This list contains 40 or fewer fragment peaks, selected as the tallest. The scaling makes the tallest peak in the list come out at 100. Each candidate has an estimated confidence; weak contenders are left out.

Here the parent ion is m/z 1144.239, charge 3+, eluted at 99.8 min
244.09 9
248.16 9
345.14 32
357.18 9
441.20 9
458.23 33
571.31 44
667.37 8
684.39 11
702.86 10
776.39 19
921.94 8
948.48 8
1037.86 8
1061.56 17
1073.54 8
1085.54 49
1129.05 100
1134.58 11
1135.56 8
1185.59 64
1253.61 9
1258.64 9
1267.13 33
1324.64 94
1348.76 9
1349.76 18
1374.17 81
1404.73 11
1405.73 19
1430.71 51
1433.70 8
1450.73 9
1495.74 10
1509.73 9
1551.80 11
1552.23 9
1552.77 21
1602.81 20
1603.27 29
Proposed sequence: LITNEIVDYISGGGFSNVFPRPSYQEEAVTK - 0.90
Modified residues: none
Calculated monoisotopic mass: 3429.7093 Da
Explained intensity: 78%
Protein match: Tripeptidyl-peptidase 1 (TPP1, O14773)
Taxon: Homo sapiens
Residues the ladder does not order: N4-E5, G12-V18, P20-V29, T30-K31
Peak annotations: 244.09 -> int NE | 248.16 -> y2 | 345.14 -> int TNE | 357.18 -> int NEI | 458.23 -> int ITNE | 571.31 -> b5 | 667.37 -> b6-NH3 | 684.39 -> b6 | 702.86 -> y12(2+) | 776.39 -> y13(2+) | 1061.56 -> b9 | 1085.54 -> y20(2+) | 1129.05 -> y21(2+) | 1185.59 -> y22(2+) | 1267.13 -> y23(2+) | 1324.64 -> y24(2+) | 1374.17 -> y25(2+) | 1404.73 -> y12 | 1430.71 -> y26(2+) | 1433.70 -> b26-H2O(2+) | 1551.80 -> y13 | 1552.23 -> y28(2+) | 1602.81 -> y29(2+)

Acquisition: The biological source of the sample is Homo sapiens. Fragmentation | HCD.